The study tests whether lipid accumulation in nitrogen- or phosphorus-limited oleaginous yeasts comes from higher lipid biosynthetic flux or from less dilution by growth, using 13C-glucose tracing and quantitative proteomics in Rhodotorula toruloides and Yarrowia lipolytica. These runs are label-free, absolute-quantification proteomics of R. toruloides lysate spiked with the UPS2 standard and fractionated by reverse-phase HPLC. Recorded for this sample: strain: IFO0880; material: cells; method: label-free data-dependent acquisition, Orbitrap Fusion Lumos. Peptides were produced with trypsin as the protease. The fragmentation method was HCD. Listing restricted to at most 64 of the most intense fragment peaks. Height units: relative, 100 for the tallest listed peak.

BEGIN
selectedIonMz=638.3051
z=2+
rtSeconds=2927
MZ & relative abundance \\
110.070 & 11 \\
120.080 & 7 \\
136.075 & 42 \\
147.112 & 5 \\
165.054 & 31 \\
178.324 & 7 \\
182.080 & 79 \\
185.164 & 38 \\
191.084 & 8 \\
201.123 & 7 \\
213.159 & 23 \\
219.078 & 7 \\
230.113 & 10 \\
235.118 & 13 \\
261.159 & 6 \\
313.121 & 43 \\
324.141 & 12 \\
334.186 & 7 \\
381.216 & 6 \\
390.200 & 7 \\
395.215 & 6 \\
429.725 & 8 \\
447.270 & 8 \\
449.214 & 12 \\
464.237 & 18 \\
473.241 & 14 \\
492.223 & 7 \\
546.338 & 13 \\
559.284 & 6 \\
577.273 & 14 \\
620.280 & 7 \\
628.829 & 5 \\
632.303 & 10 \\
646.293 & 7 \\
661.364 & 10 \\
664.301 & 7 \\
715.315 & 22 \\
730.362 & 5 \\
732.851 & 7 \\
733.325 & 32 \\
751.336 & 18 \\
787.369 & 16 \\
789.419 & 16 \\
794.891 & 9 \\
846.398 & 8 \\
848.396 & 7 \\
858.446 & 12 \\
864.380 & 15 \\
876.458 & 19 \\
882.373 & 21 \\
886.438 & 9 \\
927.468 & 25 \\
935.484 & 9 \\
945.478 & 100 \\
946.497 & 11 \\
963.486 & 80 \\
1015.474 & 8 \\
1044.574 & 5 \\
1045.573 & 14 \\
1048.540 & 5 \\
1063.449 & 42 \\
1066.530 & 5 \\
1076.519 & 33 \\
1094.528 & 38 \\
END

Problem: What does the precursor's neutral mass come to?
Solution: First m/z − 1.00728, then × 2: 1274.596 Da.

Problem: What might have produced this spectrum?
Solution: VLPHVDQSSMY - very high

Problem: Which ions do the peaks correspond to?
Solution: 110.070 -> imm. H; 136.075 -> imm. Y; 182.080 -> y1; 185.164 -> a2; 191.084 -> int(SM-CO); 213.159 -> b2; 219.078 -> int(SM); 235.118 -> int(PH); 313.121 -> y2; 334.186 -> int(PHV); 395.215 -> b7^2; 429.725 -> b8-H2O^2; 447.270 -> b4; 449.214 -> int(PHVD); 473.241 -> b9-H2O^2; 546.338 -> b5; 577.273 -> int(PHVDQ); 661.364 -> b6; 664.301 -> int(PHVDQS); 789.419 -> b7; 858.446 -> b8-H2O; 876.458 -> b8; 945.478 -> b9-H2O; 963.486 -> b9; 1063.449 -> y9; 1066.530 -> a10; 1076.519 -> b10-H2O; 1094.528 -> b10

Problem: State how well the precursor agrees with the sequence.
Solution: By calculation the m/z is 638.3055, which means an error of -0.7 ppm.

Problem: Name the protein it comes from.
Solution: RHTO0S07e09098g1_1 (RHTO0S_07e09098g, A0A061AZT4, Rhodotorula toruloides), residues 359 to 369 (other genes whose proteins hold it: 2).

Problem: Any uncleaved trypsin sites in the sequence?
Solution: Count: 0.